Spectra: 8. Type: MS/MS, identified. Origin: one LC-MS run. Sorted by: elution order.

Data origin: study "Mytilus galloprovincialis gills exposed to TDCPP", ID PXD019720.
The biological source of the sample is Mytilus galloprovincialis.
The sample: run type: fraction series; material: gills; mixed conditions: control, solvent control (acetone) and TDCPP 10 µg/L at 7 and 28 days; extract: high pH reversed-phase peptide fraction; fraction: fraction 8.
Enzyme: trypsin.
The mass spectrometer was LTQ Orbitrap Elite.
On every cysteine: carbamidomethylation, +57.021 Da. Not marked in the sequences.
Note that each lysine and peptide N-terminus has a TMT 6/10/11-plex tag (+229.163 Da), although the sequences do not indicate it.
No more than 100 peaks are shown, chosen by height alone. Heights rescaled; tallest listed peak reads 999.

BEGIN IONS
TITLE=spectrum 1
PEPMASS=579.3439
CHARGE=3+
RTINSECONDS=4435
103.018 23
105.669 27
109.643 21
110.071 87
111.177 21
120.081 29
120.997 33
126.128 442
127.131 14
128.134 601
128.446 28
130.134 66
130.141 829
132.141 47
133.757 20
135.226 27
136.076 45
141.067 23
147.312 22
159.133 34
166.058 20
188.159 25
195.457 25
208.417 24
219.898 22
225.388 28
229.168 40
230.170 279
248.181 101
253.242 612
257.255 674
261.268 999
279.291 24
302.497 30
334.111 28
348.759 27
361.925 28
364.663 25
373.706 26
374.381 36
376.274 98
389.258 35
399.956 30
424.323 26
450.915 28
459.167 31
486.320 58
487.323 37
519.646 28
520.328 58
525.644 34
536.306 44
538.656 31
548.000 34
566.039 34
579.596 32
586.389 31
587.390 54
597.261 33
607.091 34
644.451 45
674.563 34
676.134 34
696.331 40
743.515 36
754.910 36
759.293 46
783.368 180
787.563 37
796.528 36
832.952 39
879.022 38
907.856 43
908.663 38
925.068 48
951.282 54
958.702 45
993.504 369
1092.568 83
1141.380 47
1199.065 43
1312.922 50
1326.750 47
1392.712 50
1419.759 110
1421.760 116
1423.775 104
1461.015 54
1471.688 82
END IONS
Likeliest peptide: GKVPLSCCK
ID confidence: 0.90
Not ruled out: none
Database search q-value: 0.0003 | Measured neutral mass: 1735.010 Da
Peak annotations: 126.128 [reporter ion] | 127.131 [reporter ion] | 128.134 [reporter ion] | 130.134 [reporter ion] | 130.141 [reporter ion] | 230.170 [tag ion] | 376.274 [y1] | 536.306 [y2] | 644.451 [b2] | 696.331 [y3] | 743.515 [b3] | 783.368 [y4] | 993.504 [y6] | 1092.568 [y7]

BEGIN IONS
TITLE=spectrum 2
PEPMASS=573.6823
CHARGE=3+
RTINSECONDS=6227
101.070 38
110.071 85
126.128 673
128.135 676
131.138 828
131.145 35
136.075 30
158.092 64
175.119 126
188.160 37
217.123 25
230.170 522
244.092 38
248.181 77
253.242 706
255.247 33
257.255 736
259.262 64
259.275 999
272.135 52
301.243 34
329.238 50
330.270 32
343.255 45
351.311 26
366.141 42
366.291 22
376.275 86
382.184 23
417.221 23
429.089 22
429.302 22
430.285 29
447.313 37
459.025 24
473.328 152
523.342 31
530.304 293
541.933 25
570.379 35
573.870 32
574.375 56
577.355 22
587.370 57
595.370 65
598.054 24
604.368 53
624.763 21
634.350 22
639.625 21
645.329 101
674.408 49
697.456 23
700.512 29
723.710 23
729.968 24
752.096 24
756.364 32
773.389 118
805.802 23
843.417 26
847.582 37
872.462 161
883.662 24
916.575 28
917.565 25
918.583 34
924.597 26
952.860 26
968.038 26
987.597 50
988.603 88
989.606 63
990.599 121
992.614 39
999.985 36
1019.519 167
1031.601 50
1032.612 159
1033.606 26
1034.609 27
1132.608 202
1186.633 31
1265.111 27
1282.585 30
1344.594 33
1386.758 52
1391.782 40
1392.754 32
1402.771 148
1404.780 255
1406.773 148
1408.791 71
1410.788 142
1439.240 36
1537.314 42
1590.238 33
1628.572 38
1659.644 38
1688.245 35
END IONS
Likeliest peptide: KLFVQDLQNR
ID confidence: 0.99
Not ruled out: none
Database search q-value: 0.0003 | Measured neutral mass: 1718.025 Da
Peak annotations: 101.070 [imm Q] | 126.128 [reporter ion] | 128.135 [reporter ion] | 131.138 [reporter ion] | 131.145 [reporter ion] | 158.092 [y1-17] | 175.119 [y1] | 230.170 [tag ion] | 272.135 [y2-17] | 417.221 [y3] | 530.304 [y4] | 595.370 [b6^2] | 645.329 [y5] | 700.512 [b2] | 756.364 [y6-17] | 773.389 [y6] | 847.582 [b3] | 872.462 [y7] | 1019.519 [y8] | 1132.608 [y9]

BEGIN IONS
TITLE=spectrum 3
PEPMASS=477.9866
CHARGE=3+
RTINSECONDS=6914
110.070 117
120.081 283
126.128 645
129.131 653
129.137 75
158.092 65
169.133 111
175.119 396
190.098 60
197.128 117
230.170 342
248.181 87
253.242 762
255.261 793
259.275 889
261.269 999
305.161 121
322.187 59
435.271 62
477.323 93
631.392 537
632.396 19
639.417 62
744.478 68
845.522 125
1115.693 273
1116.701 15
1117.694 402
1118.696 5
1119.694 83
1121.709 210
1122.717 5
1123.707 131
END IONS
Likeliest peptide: KTLPVIFR
ID confidence: 0.99
Not ruled out: none
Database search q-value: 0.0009 | Measured neutral mass: 1430.938 Da
Peak annotations: 120.081 [imm F] | 126.128 [reporter ion] | 129.131 [reporter ion] | 129.137 [reporter ion] | 158.092 [y1-17] | 175.119 [y1] | 230.170 [tag ion] | 305.161 [y2-17] | 322.187 [y2] | 435.271 [y3] | 631.392 [y5] | 632.396 [y5 iso1] | 744.478 [y6] | 845.522 [y7]

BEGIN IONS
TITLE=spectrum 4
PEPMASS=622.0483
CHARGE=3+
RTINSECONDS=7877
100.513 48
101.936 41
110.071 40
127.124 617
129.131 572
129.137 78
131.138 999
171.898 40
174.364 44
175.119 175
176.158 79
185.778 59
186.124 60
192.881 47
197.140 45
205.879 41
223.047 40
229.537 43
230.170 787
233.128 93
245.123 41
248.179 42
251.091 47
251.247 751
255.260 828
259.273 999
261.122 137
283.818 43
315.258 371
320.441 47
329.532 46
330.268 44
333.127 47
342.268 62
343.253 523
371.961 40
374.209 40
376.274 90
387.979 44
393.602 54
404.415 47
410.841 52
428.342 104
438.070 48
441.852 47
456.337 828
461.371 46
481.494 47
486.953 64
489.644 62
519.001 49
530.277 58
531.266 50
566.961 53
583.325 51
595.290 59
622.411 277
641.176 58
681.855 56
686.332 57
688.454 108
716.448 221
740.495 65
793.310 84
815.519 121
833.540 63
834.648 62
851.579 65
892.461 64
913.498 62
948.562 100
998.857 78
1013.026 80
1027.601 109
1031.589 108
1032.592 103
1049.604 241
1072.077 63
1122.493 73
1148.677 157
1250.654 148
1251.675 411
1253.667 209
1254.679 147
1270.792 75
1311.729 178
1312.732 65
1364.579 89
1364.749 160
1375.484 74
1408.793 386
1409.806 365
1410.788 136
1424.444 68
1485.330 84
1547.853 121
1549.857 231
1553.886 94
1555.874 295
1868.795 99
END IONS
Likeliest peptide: ILPYVTDKTISR
ID confidence: 0.99
Not ruled out: none
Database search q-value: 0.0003 | Measured neutral mass: 1863.123 Da
Peak annotations: 127.124 [reporter ion] | 129.131 [reporter ion] | 129.137 [reporter ion] | 131.138 [reporter ion] | 175.119 [y1] | 230.170 [tag ion] | 245.123 [y2-17] | 315.258 [a1] | 343.253 [b1] | 428.342 [a2] | 456.337 [b2] | 688.454 [a4] | 716.448 [b4] | 815.519 [b5] | 833.540 [y5] | 948.562 [y6] | 1031.589 [b7] | 1032.592 [b7 iso1] | 1049.604 [y7] | 1148.677 [y8] | 1311.729 [y9] | 1312.732 [y9 iso1] | 1408.793 [y10] | 1409.806 [y10 iso1]

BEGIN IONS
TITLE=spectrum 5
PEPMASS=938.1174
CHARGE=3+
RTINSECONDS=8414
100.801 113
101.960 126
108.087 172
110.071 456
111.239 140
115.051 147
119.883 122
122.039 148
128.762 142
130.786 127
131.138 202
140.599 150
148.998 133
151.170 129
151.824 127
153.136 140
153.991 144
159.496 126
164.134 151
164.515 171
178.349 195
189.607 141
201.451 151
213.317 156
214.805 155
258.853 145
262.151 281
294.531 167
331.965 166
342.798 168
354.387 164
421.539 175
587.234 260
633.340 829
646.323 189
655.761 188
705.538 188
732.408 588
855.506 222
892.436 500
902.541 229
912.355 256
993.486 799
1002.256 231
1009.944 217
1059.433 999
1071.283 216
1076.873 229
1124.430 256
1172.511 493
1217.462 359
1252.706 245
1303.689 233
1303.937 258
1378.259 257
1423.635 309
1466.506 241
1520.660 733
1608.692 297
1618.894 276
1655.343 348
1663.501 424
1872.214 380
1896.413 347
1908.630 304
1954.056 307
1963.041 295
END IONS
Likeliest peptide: SGSTAVCTIVSPNHIFFGNCGDSR
ID confidence: 0.90
Not ruled out: none
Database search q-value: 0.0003 | Measured neutral mass: 2811.330 Da
Peak annotations: 110.071 [imm H] | 131.138 [reporter ion] | 262.151 [y2] | 633.340 [b5] | 732.408 [b6] | 892.436 [b7] | 912.355 [y8] | 993.486 [b8] | 1059.433 [y9] | 1172.511 [y10] | 1423.635 [y12] | 1520.660 [y13]

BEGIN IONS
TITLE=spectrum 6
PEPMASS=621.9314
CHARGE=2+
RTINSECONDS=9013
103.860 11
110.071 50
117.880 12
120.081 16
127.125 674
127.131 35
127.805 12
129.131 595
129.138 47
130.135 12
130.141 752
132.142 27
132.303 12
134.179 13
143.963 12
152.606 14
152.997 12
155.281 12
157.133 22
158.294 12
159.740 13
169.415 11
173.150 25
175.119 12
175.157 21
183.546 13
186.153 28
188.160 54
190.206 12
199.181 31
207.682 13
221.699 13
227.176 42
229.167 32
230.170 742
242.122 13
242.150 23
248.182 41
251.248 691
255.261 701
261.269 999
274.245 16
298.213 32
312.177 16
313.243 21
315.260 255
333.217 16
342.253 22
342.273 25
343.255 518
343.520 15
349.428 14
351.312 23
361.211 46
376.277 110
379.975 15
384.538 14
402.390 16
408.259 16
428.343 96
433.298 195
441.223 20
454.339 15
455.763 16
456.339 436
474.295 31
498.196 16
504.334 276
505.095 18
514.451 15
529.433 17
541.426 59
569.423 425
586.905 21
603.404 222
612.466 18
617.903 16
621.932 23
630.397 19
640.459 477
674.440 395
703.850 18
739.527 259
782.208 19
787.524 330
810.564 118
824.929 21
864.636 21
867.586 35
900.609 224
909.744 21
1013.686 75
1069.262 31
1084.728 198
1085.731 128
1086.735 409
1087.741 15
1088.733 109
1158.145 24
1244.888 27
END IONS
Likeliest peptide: LLLAVAGK
ID confidence: 0.99
Not ruled out: none
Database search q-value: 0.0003 | Measured neutral mass: 1241.848 Da
Peak annotations: 127.125 [reporter ion] | 127.131 [reporter ion] | 129.131 [reporter ion] | 129.138 [reporter ion] | 130.135 [reporter ion] | 130.141 [reporter ion] | 199.181 [internal-LL-28] | 227.176 [internal-LL] | 230.170 [tag ion] | 242.150 [internal-AVA] | 298.213 [internal-LLA] | 315.260 [a1] | 343.255 [b1] | 376.277 [y1] | 428.343 [a2] | 433.298 [y2] | 456.339 [b2] | 504.334 [y3] | 541.426 [a3] | 569.423 [b3] | 603.404 [y4] | 612.466 [a4] | 621.932 [parent^2] | 640.459 [b4] | 674.440 [y5] | 739.527 [b5] | 787.524 [y6] | 810.564 [b6] | 867.586 [b7] | 900.609 [y7]

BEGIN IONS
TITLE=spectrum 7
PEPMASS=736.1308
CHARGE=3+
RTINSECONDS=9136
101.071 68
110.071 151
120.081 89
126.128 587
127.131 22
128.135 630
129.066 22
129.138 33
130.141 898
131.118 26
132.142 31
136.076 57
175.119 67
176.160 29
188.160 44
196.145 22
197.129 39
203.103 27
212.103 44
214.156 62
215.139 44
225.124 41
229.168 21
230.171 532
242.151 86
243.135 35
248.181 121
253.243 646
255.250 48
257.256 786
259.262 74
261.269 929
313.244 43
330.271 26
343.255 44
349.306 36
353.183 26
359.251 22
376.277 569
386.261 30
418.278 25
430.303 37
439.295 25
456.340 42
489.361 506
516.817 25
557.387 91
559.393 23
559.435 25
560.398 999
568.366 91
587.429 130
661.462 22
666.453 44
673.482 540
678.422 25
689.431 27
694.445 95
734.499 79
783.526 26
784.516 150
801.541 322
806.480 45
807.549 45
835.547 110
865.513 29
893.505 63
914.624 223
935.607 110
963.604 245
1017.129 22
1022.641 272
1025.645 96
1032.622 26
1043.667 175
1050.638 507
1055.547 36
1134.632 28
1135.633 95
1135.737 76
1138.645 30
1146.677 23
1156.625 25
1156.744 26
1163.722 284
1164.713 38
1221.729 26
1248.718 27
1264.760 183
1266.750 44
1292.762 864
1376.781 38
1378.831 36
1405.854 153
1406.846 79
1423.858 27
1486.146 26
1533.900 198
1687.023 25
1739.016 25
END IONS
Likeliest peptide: KFTQSIELQIALK
ID confidence: 0.99
Not ruled out: none
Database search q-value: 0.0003 | Measured neutral mass: 2205.371 Da
Peak annotations: 101.071 [imm Q] | 120.081 [imm F] | 126.128 [reporter ion] | 127.131 [reporter ion] | 128.135 [reporter ion] | 129.138 [reporter ion] | 130.141 [reporter ion] | 214.156 [internal-LQ-28] | 215.139 [internal-IE-28] | 225.124 [internal-IE-18] | 230.171 [tag ion] | 242.151 [internal-LQ] | 243.135 [internal-IE] | 359.251 [y1-17] | 376.277 [y1] | 418.278 [b3^2] | 489.361 [y2] | 516.817 [b5-18^2] | 559.435 [a1] | 560.398 [y3] | 587.429 [b1] | 673.482 [y4] | 734.499 [b2] | 784.516 [y5-17] | 801.541 [y5] | 807.549 [a3] | 835.547 [b3] | 914.624 [y6] | 935.607 [a4] | 963.604 [b4] | 1022.641 [a5] | 1032.622 [b5-18] | 1043.667 [y7] | 1050.638 [b5] | 1156.744 [y8] | 1163.722 [b6] | 1292.762 [b7] | 1405.854 [b8] | 1406.846 [b8 iso1] | 1533.900 [b9]

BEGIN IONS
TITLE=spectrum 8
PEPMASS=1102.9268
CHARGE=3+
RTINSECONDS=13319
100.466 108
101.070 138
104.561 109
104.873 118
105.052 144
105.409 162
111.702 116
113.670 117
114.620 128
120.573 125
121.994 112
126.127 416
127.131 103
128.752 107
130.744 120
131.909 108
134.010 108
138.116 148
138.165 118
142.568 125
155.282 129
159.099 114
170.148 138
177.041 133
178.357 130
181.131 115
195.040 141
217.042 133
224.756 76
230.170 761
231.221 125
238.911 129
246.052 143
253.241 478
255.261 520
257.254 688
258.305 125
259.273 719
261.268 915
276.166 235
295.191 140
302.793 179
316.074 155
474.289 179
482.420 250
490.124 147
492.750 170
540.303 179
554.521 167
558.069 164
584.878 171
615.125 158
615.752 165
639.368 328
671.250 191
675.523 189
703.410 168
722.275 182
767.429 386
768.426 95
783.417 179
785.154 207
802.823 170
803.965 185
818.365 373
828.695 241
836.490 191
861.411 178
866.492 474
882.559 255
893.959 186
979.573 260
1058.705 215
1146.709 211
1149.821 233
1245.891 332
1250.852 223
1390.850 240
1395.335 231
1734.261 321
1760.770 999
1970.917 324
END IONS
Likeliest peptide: YFVQVIKPIPWSMNVLDTYYDTR
ID confidence: 0.90
Not ruled out: none
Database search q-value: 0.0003 | Measured neutral mass: 3305.759 Da
Peak annotations: 101.070 [imm Q] | 126.127 [reporter ion] | 127.131 [reporter ion] | 230.170 [tag ion] | 276.166 [y2] | 540.303 [b2] | 639.368 [b3] | 767.429 [b4] | 768.426 [b4 iso1] | 818.365 [y6] | 866.492 [b5] | 979.573 [b6] | 1760.770 [y14] | 1970.917 [y16]